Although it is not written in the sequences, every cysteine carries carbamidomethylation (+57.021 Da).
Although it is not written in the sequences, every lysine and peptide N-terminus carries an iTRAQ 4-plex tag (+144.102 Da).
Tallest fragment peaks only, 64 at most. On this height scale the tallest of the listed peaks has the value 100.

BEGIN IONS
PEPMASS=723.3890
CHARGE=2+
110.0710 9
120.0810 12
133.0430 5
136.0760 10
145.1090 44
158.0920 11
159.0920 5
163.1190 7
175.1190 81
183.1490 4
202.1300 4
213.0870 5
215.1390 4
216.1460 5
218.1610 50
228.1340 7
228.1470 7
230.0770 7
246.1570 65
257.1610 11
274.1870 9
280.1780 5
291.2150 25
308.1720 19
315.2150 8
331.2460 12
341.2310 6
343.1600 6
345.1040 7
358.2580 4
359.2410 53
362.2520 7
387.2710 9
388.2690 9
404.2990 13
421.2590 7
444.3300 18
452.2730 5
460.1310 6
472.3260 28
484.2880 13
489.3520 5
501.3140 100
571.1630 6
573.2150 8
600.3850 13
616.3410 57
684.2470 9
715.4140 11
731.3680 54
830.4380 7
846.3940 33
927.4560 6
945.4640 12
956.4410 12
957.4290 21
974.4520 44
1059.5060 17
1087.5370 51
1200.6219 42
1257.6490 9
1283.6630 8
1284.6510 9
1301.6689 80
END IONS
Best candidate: TLLQDDDNLVR
Match probability: 0.99
Not ruled out: none in contention
Modified residues: only the fixed ones
Elemental formula: C58[13C]3H104N17[15N]O22
Monoisotopic mass: 1444.7644 Da
Precursor mass error: -0.6 ppm
Explained intensity: 75%
Bonds covered: 10 of 10
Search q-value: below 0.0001
Source protein: Radial spoke head 14 homolog (Rsph14, Q9D3W1)
Measured neutral mass: 1444.763 Da
Order taken from the database: none
Annotation:
501.3140,y4
175.1190,y1
246.1570,b1
616.3410,y5
731.3680,y6
359.2410,b2
1087.5370,y9
218.1610,a1
974.4520,y8
145.1090,intact tag
1200.6219,y10
846.3940,y7
472.3260,b3
957.4290,y8-NH3
444.3300,a3
1059.5060,b8
600.3850,b4
484.2880,y4-NH3
945.4640,b7
956.4410,y8-H2O
331.2460,a2
257.1610,y2-NH3
715.4140,b5
158.0920,y1-NH3
274.1870,y2
387.2710,y3
228.1340,NL internal
345.1040,DDN internal
830.4380,b6
230.0770,DN internal
927.4560,b7-H2O
460.1310,DDDN internal
343.1600,DNL internal
341.2310,b2-H2O

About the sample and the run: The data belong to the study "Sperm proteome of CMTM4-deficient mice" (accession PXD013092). Derived from Mus musculus. Recorded for this sample: material: sperm; itraq mix: Cmtm4 knockout and wild type. Proteolysis: trypsin. Spectra were acquired on Q Exactive.